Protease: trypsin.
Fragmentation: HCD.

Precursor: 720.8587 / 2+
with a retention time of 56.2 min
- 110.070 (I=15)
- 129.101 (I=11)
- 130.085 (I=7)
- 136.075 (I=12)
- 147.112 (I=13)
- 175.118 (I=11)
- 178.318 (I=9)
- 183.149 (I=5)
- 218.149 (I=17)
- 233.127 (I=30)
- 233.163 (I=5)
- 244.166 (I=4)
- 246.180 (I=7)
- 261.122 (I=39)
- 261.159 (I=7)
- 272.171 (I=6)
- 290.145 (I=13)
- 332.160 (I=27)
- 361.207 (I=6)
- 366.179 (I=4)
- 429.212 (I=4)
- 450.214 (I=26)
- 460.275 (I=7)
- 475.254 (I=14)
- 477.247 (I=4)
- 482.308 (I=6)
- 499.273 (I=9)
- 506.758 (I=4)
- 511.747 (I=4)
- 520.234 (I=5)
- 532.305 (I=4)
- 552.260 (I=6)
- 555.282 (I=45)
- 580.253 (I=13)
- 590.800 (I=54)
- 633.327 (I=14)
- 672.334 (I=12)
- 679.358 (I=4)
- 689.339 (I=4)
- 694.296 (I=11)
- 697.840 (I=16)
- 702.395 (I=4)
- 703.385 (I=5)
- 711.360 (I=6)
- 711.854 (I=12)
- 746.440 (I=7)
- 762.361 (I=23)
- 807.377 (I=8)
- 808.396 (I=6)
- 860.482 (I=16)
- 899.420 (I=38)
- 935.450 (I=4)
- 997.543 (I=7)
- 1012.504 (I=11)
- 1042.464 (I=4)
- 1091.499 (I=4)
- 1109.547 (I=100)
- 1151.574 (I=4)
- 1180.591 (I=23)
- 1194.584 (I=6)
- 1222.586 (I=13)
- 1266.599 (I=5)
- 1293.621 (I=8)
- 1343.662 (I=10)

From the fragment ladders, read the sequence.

The precursor's neutral mass is 1439.703 Da, given m/z 720.8587 and charge 2+.

y fragments, read from the C-terminus, starting with one water and one proton (19.018):
y1 175.118: +156.100 = R
y2 290.145: +115.027 = D
y4 520.234: +230.089 = tentatively E + T, or M + V, order unknown
y6 762.361: +242.127 = tentatively E + L/I, or K + N, order unknown
y7 899.420: +137.059 = H
y8 1012.504: +113.084 = L/I
y9 1109.547: +97.043 = P
y10 1180.591: +71.044 = A
y11 1343.662: +163.071 = Y
From the last y ion to the intact peptide (MH+): 97.05 = P

From a start of one proton (1.007), the b ions read from the N-terminal end:
b2 261.122: +260.115 = tentatively L/I + M(+15.99), or P + Y, order unknown
b3 332.160: +71.038 = A
b4 429.212: +97.052 = P
b6 679.358: +250.146 = tentatively H + L/I, order unknown
b7 808.396: +129.038 = E
b? 1151.574: +343.178 = a gap (residues unknown)
b? 1266.599: +115.025 = D
From the last b ion up to MH+ less water: 156.10 = R

The complement of y 520.234 lies 113.09 from b 808.396: L/I

Result: PYAPLHEL[gap 230.089]DR, incomplete where a mass is shown. Leu and Ile weigh the same, so both are written L.

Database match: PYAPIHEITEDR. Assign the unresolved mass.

230.089 Da is TE, whose residues add up to 230.090.
Peptide mass: 1439.704 Da (calculated).

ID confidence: firm, 99%
Peak assignments: 110.070: Imm-H, 136.075: Imm-Y, 175.118: y1, 233.127: a2, 261.122: b2, 290.145: y2, 332.160: b3, 429.212: b4, 450.214: y7^2, 477.247: int PIHE, 506.758: y8^2, 520.234: y4, 555.282: y9^2, 590.800: y10^2, 672.334: y11^2, 679.358: b6, 711.854: prec-18^2, 762.361: y6, 808.396: b7, 899.420: y7, 1012.504: y8, 1109.547: y9, 1151.574: b10, 1180.591: y10, 1266.599: b11, 1343.662: y11